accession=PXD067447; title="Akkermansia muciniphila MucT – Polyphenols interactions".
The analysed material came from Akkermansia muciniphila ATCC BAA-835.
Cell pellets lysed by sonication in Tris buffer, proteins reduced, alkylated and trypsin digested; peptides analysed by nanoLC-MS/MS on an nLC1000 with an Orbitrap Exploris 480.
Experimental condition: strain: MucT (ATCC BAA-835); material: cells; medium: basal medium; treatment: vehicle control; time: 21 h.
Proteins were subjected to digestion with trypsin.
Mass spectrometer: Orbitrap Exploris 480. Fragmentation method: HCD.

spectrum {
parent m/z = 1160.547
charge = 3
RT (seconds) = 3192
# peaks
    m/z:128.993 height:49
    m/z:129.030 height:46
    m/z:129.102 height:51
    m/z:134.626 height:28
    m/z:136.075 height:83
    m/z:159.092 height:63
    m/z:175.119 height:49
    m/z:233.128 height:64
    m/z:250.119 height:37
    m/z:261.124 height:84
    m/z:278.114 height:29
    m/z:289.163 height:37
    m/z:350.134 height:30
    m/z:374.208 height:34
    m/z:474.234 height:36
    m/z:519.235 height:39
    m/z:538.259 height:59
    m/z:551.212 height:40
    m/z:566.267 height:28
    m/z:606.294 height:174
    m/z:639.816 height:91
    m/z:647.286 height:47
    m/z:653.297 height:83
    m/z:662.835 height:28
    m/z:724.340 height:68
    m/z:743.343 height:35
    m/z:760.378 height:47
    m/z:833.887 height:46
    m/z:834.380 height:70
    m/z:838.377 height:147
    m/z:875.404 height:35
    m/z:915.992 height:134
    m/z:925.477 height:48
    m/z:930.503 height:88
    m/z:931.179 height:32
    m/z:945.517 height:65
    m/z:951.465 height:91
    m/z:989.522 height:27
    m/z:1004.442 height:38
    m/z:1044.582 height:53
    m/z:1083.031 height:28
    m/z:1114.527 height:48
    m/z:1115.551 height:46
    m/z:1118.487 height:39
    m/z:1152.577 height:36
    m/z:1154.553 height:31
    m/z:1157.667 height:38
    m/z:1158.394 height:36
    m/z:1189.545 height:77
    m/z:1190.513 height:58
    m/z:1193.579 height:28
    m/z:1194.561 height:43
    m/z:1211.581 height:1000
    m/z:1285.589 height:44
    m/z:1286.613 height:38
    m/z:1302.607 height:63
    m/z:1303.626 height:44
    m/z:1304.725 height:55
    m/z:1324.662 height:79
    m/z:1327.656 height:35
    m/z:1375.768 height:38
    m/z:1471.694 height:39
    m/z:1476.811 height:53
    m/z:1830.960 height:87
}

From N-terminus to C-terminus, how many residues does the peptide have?
30 residues long.

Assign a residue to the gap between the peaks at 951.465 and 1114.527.
Observed 163.062, residue mass 163.063, matched to tyrosine (Y).

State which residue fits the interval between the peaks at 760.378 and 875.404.
Gap 115.026: aspartate (D), residue mass 115.027.

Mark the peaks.
imm(Y) 136.08
imm(W) 159.09
y1 175.12
internal PY-CO 233.13
internal NY-CO 250.12
internal PY 261.12
internal NY 278.11
y2 289.16
internal YGE 350.13
internal IPY 374.21
b4 519.24
y4 566.27
y10^2 606.29
b5 647.29
y5 653.30
y11^2 662.84
y6 724.34
b6-NH3 743.34
b6 760.38
y7 838.38
b7 875.40
y8 951.47
b8 1004.44
y9 1114.53
b9 1118.49
y10-H2O 1193.58
y10-NH3 1194.56
y10 1211.58
b11-NH3 1285.59
b11 1302.61
y11 1324.66

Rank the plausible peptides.
FAWNQLDENALSNYGESCLIPYLNASYNNR, probability 90%

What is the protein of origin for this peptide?
Verru_Chthon cassette protein A (Amuc_0172, B2ULX2), residues 503 to 532.